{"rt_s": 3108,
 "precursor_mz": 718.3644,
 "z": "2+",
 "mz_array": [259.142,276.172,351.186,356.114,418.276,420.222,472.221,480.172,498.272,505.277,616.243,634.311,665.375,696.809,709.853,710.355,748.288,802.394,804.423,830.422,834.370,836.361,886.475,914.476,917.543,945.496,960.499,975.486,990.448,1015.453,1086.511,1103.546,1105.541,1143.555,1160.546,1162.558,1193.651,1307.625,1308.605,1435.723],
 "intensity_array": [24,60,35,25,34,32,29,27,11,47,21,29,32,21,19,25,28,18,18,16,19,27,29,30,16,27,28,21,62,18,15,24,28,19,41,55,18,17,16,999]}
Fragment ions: 834.370 is y6, 990.448 is y8 +GV, 1160.546 is y10 +GI, 1307.625 is y11 +F, 276.172 is b2 +KF, 975.486 is b9, 1103.546 is b10 +Q, 1143.555 is y10-NH3, 259.142 is b2-NH3, 1086.511 is b10-NH3, 709.853 is precursor-NH3++, 1435.723 is precursor, 710.355 is precursor-NH3++ iso1
Proposed peptide: KFGIGVDEEQWK
Conf.: 0.90
Alternative assignments: nothing close
Calculated mass: 1434.7143 Da | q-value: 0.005 | Measured neutral mass: 1434.714 Da | Specificity: one end was not made by the enzyme | Residues whose order the peaks leave open: G3-I4, G5-V6, D7-E9, W11-K12

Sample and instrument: The origin of the sample is Flavobacterium johnsoniae. Outer membrane or OMV proteins digested by FASP with trypsin; nanoLC (C18 Aurora 25 cm, 60 min gradient) on timsTOF Pro with DDA-PASEF. Experimental condition: medium: CYE medium. Protein digestion was performed with trypsin. Instrument of acquisition: timsTOF Pro.